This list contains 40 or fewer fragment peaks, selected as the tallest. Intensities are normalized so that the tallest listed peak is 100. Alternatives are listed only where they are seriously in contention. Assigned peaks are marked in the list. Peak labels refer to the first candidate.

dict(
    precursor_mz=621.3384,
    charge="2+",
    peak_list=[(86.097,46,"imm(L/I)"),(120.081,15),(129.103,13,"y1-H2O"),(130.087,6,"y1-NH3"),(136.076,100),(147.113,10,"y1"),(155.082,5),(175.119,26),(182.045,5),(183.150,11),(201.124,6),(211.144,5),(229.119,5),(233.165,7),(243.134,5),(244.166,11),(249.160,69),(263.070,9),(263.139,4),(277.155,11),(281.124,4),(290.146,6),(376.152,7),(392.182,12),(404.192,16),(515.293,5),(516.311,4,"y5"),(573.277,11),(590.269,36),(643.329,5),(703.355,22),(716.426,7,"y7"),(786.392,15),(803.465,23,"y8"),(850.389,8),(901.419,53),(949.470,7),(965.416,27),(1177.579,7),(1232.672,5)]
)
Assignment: GNGPISSLANALK [probable]
Modifications: none
Matched intensity: 17%
Cleavages seen: 4 of 12
Source protein: 2-isopropylmalate synthase (SMACR_05453, A0A8S8ZLV2)
Position in protein: 503-515
Taxon: Sordaria macrospora
Neutral mass: 1240.662 Da

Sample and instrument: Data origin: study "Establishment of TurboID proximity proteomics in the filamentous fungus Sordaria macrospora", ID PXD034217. Species of origin: Sordaria macrospora. The sample: material: mycelium; medium: Sordaria Westergaard's medium with 50 nM biotin and 40 mg/L arginine; time: 4 days growth; treatment: biotin boost 10 µM, 30 min; extract: biotin affinity purification (Strep-Tactin). Proteins were proteolysed with trypsin. Data were collected on Q Exactive HF. The peak lists were processed by MaxQuant, which moves fragments of known charge to their 1+ m/z.